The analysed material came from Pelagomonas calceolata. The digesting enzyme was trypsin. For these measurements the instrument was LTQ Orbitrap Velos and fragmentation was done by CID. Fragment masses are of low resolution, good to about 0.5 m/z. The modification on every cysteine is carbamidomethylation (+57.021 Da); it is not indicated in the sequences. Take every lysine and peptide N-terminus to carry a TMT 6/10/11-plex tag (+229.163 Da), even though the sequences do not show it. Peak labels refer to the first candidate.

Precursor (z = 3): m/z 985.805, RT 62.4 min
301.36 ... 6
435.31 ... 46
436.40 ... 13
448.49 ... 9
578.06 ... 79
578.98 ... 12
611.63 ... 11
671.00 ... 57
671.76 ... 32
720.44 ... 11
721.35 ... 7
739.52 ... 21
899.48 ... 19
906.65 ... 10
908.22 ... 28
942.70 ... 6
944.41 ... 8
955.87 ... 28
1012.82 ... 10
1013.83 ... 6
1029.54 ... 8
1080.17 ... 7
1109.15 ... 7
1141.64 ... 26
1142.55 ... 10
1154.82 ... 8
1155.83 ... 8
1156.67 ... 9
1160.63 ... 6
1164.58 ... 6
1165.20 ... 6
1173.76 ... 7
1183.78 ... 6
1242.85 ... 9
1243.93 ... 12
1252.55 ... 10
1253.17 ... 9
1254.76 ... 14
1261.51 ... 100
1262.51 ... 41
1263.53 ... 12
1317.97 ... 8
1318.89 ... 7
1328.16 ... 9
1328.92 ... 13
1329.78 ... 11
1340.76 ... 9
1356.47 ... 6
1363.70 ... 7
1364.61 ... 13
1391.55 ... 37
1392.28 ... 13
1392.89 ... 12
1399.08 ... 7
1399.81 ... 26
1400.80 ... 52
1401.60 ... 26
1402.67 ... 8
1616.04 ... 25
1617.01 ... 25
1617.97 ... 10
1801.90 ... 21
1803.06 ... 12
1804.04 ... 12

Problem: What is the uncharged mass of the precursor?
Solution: From (m/z − 1.00728) × 3 we get 2954.393 Da.

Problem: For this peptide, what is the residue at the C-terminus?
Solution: Arginine, R.

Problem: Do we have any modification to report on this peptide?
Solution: The answer is no.

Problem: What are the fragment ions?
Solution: 435.31 y3 +LFR; 1154.82 y7; 578.06 y7^2+; 1340.76 y9 +AD; 671.00 y9^2+; 908.22 y14^2+; 1109.15 y17^2+ +CLE; 1254.76 y19^2+ +YQ; 1328.16 y20^2+ +F; 301.36 b1 +A; 448.49 b2 +F; 739.52 b4 +YQ; 899.48 b5 +C; 1141.64 b7 +LE; 1801.90 b14; 1080.17 b15^2+ +K; 1261.51 b18^2+ +CSD; 1317.97 b19^2+ +L; 1391.55 b20^2+ +F; 436.40 y3 isotope; 1142.55 b7 isotope; 1155.83 y7 isotope; 1803.06 b14 isotope

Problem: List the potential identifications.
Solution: AFYQCLETSNGDADKCSDLFR (99%)

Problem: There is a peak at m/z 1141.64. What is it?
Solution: You are looking at b7 at m/z 1141.64, which corresponds to the first 7 residues (AFYQCLE), charge 1+.

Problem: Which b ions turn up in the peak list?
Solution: b1, b2, b4, b5, b7, b14, b15, b18, b19 and b20.

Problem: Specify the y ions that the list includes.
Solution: y3, y7, y9, y14, y17, y19 and y20.

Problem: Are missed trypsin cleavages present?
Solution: 1 found, after K15.